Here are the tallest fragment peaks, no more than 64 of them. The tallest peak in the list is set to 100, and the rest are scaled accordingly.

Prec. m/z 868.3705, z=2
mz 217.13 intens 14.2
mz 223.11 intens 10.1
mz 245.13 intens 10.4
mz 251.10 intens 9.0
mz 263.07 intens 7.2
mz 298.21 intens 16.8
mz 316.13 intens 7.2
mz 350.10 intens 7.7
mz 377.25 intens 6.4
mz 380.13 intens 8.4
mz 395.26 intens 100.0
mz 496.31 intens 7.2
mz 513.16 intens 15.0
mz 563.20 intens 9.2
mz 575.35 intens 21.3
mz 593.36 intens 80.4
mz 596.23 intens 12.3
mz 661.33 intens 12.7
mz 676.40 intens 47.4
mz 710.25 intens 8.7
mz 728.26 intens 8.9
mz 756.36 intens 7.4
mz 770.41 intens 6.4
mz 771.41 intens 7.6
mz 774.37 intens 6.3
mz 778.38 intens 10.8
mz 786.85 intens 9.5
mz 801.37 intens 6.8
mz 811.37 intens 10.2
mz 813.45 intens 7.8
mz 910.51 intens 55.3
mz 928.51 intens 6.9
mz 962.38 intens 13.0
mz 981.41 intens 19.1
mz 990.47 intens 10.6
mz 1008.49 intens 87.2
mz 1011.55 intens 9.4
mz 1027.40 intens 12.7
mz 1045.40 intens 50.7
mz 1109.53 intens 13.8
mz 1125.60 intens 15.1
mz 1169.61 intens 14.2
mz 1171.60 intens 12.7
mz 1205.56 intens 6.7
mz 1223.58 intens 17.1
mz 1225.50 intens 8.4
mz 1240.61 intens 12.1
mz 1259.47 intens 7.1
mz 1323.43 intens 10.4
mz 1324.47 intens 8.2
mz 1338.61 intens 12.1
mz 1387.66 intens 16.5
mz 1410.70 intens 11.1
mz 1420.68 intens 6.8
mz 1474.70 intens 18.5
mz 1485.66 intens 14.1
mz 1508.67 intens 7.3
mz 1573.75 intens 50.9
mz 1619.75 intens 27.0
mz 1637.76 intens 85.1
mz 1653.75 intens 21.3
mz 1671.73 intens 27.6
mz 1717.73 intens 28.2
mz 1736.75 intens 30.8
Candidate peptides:
1) YSM[Oxidation]DNTPHT[Phospho]PTPFK[Label:2H(4)] (0.99)
Mods: oxidation on M3, phosphorylation on T9 and a SILAC label on K14 | Formula: C73H103[2H]4N18O27PS | Calculated mass: 1734.7262 Da | Precursor error: +0.1 ppm | Bond coverage: 10 of 13 | Source protein: Myb-related protein B (MYBL2, P10244) | Protein's organism: Homo sapiens
Assigned peaks: 395.26 -> y(3) | 1008.49 -> y(8) | 593.36 -> y(5) | 910.51 -> y(8)-H3PO4 | 1045.40 -> b(9)-H3PO4 | 676.40 -> y(6)-H3PO4 | 575.35 -> y(5)-H2O | 1474.70 -> y(13)-H3PO4 | 1223.58 -> y(10) | 298.21 -> y(2) | 1387.66 -> y(12)-H3PO4 | 1125.60 -> y(10)-H3PO4 | 513.16 -> b(4) | 217.13 -> int. PF-CO | 1109.53 -> y(9) | 962.38 -> b(8) | 1338.61 -> y(11) | 990.47 -> y(8)-H2O | 245.13 -> int. PF | 223.11 -> a(2) | 1011.55 -> y(9)-H3PO4 | 251.10 -> b(2) | 728.26 -> b(6) | 710.25 -> b(6)-H2O | 380.13 -> b(3)-H2O | 1324.47 -> b(11)-NH3 | 813.45 -> y(7)-H3PO4 | 350.10 -> int. SM[Oxidation]D | 756.36 -> y(6)-H2O | 1508.67 -> y(13)-CH4SO | 496.31 -> y(4) | 263.07 -> int. M[Oxidation]D | 1205.56 -> y(10)-H2O | 377.25 -> y(3)-H2O | 774.37 -> y(6)

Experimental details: Sampled organism(s): Homo sapiens. The study asks why CD22BBz CAR T-cells respond poorly to antigen-low leukemia, using SILAC phosphoproteomics. CD22BBz CAR Jurkat cells were co-incubated for 15 minutes with NALM6 cells expressing wild-type or low CD22. Heavy and light CAR-Jurkat cells were mixed per replicate, with label-flip in two of four replicates. The protease here was trypsin. Instrument for these spectra: Q Exactive HF-X. Note that fragments of known charge are reported as if singly charged.